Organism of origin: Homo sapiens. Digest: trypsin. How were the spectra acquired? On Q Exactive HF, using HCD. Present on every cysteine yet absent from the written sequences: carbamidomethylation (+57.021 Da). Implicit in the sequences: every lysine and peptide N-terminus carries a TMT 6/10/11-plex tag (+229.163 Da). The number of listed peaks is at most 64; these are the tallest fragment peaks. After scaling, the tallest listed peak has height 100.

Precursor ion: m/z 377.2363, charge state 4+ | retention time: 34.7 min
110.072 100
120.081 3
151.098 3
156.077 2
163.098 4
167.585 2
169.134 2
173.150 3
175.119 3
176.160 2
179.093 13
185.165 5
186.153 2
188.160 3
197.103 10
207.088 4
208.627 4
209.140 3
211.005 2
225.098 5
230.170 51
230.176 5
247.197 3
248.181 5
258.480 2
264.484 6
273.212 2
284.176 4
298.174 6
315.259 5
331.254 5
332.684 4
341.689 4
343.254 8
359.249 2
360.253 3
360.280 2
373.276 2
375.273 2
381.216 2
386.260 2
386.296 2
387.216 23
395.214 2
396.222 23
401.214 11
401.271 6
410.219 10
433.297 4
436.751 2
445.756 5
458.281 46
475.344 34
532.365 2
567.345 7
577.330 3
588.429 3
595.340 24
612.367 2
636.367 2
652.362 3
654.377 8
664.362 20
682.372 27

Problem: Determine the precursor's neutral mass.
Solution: Taking the proton mass 1.00728 off the m/z and then multiplying by 4 gives 1504.916 Da.

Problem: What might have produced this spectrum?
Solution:
1. IDHSHVLVK - near certain, 99%

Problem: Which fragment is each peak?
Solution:
H immonium 110.072
cleaved tag 230.170
b2 458.281
y2 475.344
b4 682.372
b3 595.340
b4-H2O 664.362
b5-H2O++ 401.214
int(HS-CO) 197.103
b5++ 410.219
b1 343.254
a4 654.377
a3 567.345
b3++ 298.174
a1 315.259
int(HS) 225.098
int(HS-H2O) 207.088
b4++ 341.689
b4-H2O++ 332.684
y3 588.429
b3-H2O 577.330
y1-NH3 359.249

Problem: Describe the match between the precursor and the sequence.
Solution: The calculated m/z equals 377.2356; accordingly, the error equals +2.0 ppm.

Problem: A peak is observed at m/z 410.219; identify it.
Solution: The peak at m/z 410.219 is the ion b5++, which here means the first 5 residues (IDHSH), charge 2+.

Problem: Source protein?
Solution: Up-regulator of cell proliferation (URGCP, Q8TCY9), residues 410 to 418.

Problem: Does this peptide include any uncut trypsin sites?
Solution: Zero missed sites.